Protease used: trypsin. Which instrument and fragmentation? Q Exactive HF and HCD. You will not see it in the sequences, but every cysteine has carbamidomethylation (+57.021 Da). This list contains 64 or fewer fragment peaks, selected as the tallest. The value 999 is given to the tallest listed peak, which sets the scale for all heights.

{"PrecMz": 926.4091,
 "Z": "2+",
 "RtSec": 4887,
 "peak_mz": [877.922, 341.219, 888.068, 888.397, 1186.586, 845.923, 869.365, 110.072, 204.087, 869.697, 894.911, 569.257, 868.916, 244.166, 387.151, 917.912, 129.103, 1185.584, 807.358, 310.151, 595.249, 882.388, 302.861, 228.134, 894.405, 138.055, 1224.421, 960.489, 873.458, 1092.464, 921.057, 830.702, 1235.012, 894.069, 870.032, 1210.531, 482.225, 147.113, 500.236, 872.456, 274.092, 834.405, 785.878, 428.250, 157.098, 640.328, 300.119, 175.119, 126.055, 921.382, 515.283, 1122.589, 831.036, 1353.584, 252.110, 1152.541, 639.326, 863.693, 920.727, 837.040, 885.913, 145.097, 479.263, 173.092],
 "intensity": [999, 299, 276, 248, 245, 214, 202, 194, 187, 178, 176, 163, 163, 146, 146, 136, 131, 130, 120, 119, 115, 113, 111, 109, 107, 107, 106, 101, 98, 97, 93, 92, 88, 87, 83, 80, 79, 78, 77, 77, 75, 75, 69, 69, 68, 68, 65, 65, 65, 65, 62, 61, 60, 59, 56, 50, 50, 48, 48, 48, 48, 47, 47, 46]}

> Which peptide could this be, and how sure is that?
SPSDLS[Phospho]PESPM[Oxidation]LSSPPK
Reliability: confident

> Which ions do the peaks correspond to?
129.103 = y1-18; 147.113 = y1; 157.098 = a2; 244.166 = y2; 300.119 = internal-PSD; 341.219 = y3; 387.151 = b4; 428.250 = y4; 482.225 = b5-18; 500.236 = b5; 515.283 = y5; 569.257 = b6-98; 872.456 = y8; 882.388 = b9-98; 894.405 = parent-64^2; 894.911 = parent-64^2+i; 1185.584 = y11